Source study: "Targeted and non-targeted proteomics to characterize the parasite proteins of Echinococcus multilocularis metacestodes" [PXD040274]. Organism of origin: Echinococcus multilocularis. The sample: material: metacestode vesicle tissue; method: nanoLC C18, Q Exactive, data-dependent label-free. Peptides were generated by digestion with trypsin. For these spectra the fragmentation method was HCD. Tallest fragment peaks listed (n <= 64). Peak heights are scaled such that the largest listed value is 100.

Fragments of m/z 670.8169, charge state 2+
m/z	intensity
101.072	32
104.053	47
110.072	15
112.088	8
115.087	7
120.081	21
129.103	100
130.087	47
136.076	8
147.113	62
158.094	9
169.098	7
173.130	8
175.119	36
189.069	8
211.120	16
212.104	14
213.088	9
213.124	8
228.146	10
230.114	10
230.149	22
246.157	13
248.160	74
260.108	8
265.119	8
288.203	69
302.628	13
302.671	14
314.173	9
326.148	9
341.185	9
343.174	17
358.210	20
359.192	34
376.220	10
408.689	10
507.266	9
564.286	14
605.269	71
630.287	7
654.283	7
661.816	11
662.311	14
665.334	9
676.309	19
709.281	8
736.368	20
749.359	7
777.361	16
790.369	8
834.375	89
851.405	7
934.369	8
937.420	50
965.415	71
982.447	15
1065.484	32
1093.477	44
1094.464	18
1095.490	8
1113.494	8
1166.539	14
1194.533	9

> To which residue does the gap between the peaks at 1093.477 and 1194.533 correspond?
Observed 101.056, residue mass 101.048, matched to threonine (T).

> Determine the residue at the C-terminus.
K, that is, lysine.

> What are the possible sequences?
ARDFDATGMQTK, 0.99

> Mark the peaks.
* 129.103 = y_1-H2O
* 834.375 = b_8
* 248.160 = y_2
* 605.269 = b_5
* 965.415 = b_9
* 147.113 = y_1
* 937.420 = a_9
* 104.053 = imm M
* 130.087 = y_1-NH3
* 1093.477 = b_10
* 359.192 = y_3-NH3
* 1065.484 = a_10
* 101.072 = imm Q
* 230.149 = y_2-H2O
* 120.081 = imm F
* 736.368 = y_7
* 358.210 = y_3-H2O
* 676.309 = b_6
* 343.174 = b_3
* 211.120 = b_2-NH3
* 777.361 = b_7
* 662.311 = precursor-NH3++
* 564.286 = y_5
* 212.104 = int. QT-H2O
* 661.816 = precursor-H2O++
* 228.146 = b_2
* 376.220 = y_3
* 230.114 = int. QT
* 408.689 = b_8-H2O++
* 665.334 = y_6
* 507.266 = y_4
* 326.148 = b_3-NH3
* 1194.533 = b_11
* 1095.490 = y_10-H2O
* 260.108 = int. MQ
* 1113.494 = y_10
* 112.088 = imm R-NH3
* 189.069 = int. GM
* 851.405 = y_8
* 749.359 = a_7

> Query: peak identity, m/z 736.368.
The ion y_7 accounts for m/z 736.368: the last 7 residues (ATGMQTK), charge 1+.

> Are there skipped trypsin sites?
Missed cleavage count: 1; located after R2.

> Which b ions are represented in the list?
b2, b3, b5, b6, b7, b8, b9, b10 and b11.

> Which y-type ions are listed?
y1, y2, y3, y4, y5, y6, y7, y8 and y10.